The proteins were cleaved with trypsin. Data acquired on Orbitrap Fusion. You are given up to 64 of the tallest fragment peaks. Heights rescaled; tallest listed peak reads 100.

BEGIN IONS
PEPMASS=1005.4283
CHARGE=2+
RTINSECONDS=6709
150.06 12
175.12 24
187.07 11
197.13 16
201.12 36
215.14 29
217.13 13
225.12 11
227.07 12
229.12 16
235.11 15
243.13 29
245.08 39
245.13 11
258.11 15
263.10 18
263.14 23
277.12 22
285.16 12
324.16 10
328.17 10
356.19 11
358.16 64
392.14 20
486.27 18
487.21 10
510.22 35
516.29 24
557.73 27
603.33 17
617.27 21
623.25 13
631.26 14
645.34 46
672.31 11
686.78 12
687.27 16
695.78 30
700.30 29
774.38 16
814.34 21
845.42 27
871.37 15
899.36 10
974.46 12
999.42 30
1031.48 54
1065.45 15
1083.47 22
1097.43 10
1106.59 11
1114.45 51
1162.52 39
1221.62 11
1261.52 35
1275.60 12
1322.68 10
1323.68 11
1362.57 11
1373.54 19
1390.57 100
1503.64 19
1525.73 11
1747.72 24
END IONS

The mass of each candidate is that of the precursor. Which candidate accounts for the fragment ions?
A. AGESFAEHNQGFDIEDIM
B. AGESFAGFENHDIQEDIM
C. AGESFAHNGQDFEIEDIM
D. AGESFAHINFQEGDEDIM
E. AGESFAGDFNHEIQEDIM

It is C, AGESFAHNGQDFEIEDIM.

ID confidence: 99%
Peak identities: 150.06 y1 | 263.14 y2 | 258.11 b3 | 700.30 b7 | 814.34 b8 | 871.37 b9 | 999.42 b10 | 1114.45 b11 | 557.73 b11++ | 1261.52 b12 | 631.26 b12++ | 1390.57 b13 | 695.78 b13++ | 1503.64 b14 | 1747.72 b16 | 245.13 y2-H2O | 1097.43 b11-NH3 | 1373.54 b13-NH3 | 686.78 b13-H2O++ | 687.27 b13-NH3++ | 672.31 a7 | 1362.57 a13 | 358.16 internal IED | 392.14 internal DFE
Likely interfering peptide: VLQC(cam)HPSC(cam)TPPEADFLMGEAEPMLER (3+), giving 175.12 y1 | 645.34 y5 | 774.38 y6 | 845.42 y7 | 974.46 y8 | 1031.48 y9 | 1083.47 b9 | 1162.52 y10 | 1275.60 y11